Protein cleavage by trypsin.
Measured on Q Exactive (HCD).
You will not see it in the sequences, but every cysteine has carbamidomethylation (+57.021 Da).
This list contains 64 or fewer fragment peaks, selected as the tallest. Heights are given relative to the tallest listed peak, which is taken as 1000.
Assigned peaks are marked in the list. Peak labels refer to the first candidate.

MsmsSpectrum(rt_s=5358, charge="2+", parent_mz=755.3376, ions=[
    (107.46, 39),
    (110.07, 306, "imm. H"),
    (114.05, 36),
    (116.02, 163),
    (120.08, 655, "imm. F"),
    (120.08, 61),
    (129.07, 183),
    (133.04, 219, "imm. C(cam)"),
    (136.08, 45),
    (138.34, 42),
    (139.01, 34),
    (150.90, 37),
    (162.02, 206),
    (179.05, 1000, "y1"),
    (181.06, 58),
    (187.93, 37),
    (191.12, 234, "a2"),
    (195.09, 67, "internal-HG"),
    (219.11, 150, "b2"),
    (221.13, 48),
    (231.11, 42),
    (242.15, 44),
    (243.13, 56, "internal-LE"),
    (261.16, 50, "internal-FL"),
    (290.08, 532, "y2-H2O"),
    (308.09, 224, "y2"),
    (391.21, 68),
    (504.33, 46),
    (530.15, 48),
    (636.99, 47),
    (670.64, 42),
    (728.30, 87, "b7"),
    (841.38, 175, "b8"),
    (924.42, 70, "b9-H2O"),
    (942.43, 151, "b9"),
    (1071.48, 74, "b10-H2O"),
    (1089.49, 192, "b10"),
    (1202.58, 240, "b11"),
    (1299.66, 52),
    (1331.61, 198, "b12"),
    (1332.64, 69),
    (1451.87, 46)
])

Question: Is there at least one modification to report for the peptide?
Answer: No, nothing to report.

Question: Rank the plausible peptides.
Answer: AFADEHGLTFLEC (confident, 99%)